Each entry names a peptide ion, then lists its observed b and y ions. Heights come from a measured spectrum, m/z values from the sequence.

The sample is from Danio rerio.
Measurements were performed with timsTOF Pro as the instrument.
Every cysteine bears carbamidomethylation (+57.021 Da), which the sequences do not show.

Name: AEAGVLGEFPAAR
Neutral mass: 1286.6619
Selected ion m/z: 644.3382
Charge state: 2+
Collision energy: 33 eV
[201.0870,1] b2
[246.1561,1] y2
[272.1241,7] b3
[317.1932,3] y3
[329.1456,21] b4
[414.2459,16] y4
[428.2140,10] b5
[541.2980,3] b6
[561.3143,27] y5
[598.3195,1] b7
[690.3569,16] y6
[727.3621,1] b8
[747.3784,100] y7
[860.4625,100] y8
[874.4305,1] b9
[959.5309,12] y9
[971.4833,1] b10
[1016.5524,15] y10
[1087.5895,1] y11
[1113.5575,1] b12
END

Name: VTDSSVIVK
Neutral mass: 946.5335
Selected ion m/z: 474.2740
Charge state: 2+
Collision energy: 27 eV
[246.1812,32] y2
[316.1503,22] b3
[359.2653,30] y3
[403.1823,21] b4
[458.3337,23] y4
[490.2144,46] b5
[545.3657,14] y5
[589.2828,15] b6
[632.3978,46] y6
[702.3668,65] b7
[747.4247,100] y7
[848.4724,85] y8
END

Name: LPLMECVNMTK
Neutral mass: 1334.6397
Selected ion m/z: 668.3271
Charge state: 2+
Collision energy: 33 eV
[211.1441,42] b2
[248.1605,56] y2
[324.2282,100] b3
[379.2010,43] y3
[455.2686,46] b4
[493.2439,72] y4
[584.3112,32] b5
[592.3123,74] y5
[744.3419,60] b6
[752.3430,14] y6
[843.4103,58] b7
[881.3856,31] y7
[1012.4260,74] y8
[1125.5101,14] y9
[1189.5414,39] b10
[1222.5629,12] y10
END

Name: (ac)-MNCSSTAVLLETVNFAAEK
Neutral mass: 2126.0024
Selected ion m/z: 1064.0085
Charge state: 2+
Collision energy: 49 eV
[276.1554,30] y2
[288.1013,28] b2
[347.1925,40] y3
[418.2296,100] y4
[448.1319,69] b3
[535.1639,88] b4
[565.2980,58] y5
[622.1960,28] b5
[679.3409,76] y6
[723.2437,50] b6
[778.4094,34] y7
[794.2808,61] b7
[879.4570,98] y8
[893.3492,55] b8
[1006.4332,24] b9
[1008.4996,50] y9
[1119.5173,22] b10
[1121.5837,73] y10
[1234.6677,33] y11
[1333.7362,8] y12
[1404.7733,7] y13
[1505.8210,13] y14
[1592.8530,12] y15
END

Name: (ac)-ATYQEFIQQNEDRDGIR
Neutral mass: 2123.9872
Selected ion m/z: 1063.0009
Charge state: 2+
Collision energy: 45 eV
[345.2245,100] y3
[378.1660,70] b3
[460.2514,39] y4
[506.2245,96] b4
[616.3525,39] y5
[635.2672,70] b5
[731.3795,34] y6
[782.3356,73] b6
[895.4196,73] b7
[974.4650,16] y8
[1151.5367,20] b9
END

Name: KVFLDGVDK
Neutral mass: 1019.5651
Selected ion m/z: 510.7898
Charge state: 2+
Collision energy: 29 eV
[262.1397,83] y2
[361.2082,41] y3
[375.2391,57] b3
[418.2296,84] y4
[488.3231,12] b4
[533.2566,64] y5
[603.3501,46] b5
[646.3406,100] y6
[660.3715,28] b6
[759.4399,25] b7
[793.4091,99] y7
[874.4669,74] b8
[892.4775,34] y8
END

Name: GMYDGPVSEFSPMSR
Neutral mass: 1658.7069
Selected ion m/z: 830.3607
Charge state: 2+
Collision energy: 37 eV
[262.1510,42] y2
[352.1326,96] b3
[393.1915,42] y3
[467.1595,64] b4
[490.2442,100] y4
[524.1810,55] b5
[577.2762,49] y5
[621.2337,21] b6
[720.3021,69] b7
[724.3447,40] y6
[807.3342,21] b8
[853.3873,45] y7
[936.3768,88] b9
[940.4193,29] y8
[1039.4877,13] y9
[1083.4452,24] b10
[1136.5405,26] y10
[1170.4772,10] b11
[1193.5619,10] y11
[1308.5889,13] y12
END

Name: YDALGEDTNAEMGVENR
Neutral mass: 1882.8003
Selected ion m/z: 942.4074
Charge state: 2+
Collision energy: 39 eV
[279.0975,39] b2
[289.1619,62] y2
[350.1347,100] b3
[418.2045,44] y3
[463.2187,33] b4
[517.2729,6] y4
[520.2402,26] b5
[574.2944,57] y5
[649.2828,28] b6
[705.3348,28] y6
[764.3098,32] b7
[834.3774,16] y7
[865.3574,26] b8
[905.4146,15] y8
[979.4003,38] b9
[1019.4575,13] y9
[1050.4375,30] b10
[1120.5051,6] y10
[1179.4800,7] b11
[1235.5321,30] y11
[1310.5205,16] b12
[1421.5962,15] y13
[1466.6104,7] b14
END

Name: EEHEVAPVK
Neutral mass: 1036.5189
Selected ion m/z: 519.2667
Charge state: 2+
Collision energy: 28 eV
[343.2340,40] y3
[396.1514,97] b3
[414.2711,74] y4
[513.3395,61] y5
[525.1940,41] b4
[624.2624,100] b5
[642.3821,46] y6
[695.2995,47] b6
[779.4410,19] y7
[792.3522,16] b7
[891.4207,13] b8
END

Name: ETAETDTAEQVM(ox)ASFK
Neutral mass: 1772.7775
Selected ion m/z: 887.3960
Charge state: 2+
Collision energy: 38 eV
[294.1812,50] y2
[302.1347,93] b3
[381.2133,37] y3
[431.1772,59] b4
[452.2504,90] y4
[532.2249,46] b5
[599.2858,100] y5
[647.2519,18] b6
[698.3542,38] y6
[748.2996,34] b7
[819.3367,13] b8
[826.4128,65] y7
[948.3793,32] b9
[955.4553,47] y8
[1026.4924,63] y9
[1076.4379,46] b10
[1127.5402,38] y10
[1175.5062,41] b11
[1343.6147,13] y12
[1472.6573,53] y13
[1543.6945,13] y14
END

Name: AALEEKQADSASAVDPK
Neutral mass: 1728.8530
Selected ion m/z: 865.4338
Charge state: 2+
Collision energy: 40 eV
[244.1656,85] y2
[256.1656,63] b3
[359.1925,67] y3
[385.2082,80] b4
[458.2609,57] y4
[514.2507,80] b5
[529.2980,100] y5
[616.3301,38] y6
[642.3457,53] b6
[770.4043,67] b7
[774.3992,92] y8
[841.4414,67] b8
[889.4261,40] y9
[956.4683,77] b9
[960.4633,15] y10
[1088.5219,40] y11
[1114.5375,38] b11
[1216.6168,15] y12
[1486.7020,38] b15
END

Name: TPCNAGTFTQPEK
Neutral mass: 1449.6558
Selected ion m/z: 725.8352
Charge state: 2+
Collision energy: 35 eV
[359.1384,17] b3
[373.2082,100] y3
[473.1813,9] b4
[501.2668,13] y4
[544.2184,18] b5
[601.2399,17] b6
[602.3144,8] y5
[702.2875,9] b7
[749.3828,20] y6
[849.3560,3] b8
[850.4305,17] y7
[907.4520,15] y8
[950.4036,4] b9
[978.4891,21] y9
[1078.4623,12] b10
[1092.5320,3] y10
[1252.5626,7] y11
END

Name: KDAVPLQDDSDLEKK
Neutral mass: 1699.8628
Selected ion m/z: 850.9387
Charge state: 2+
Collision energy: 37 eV
[244.1292,26] b2
[275.2078,24] y2
[315.1663,36] b3
[404.2504,35] y3
[414.2347,100] b4
[511.2875,36] b5
[517.3344,36] y4
[624.3715,20] b6
[719.3934,41] y6
[752.4301,19] b7
[834.4203,38] y7
[867.4570,9] b8
[949.4473,47] y8
[982.4840,31] b9
[1184.5430,18] b11
[1190.5900,9] y10
[1287.6427,19] y11
END

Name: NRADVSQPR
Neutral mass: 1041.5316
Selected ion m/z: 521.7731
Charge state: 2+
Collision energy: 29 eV
[271.1513,7] b2
[272.1717,37] y2
[342.1884,48] b3
[400.2303,36] y3
[457.2154,62] b4
[487.2623,36] y4
[556.2838,34] b5
[586.3307,100] y5
[643.3158,41] b6
[701.3577,16] y6
[771.3744,55] b7
[772.3948,79] y7
[868.4272,18] b8
END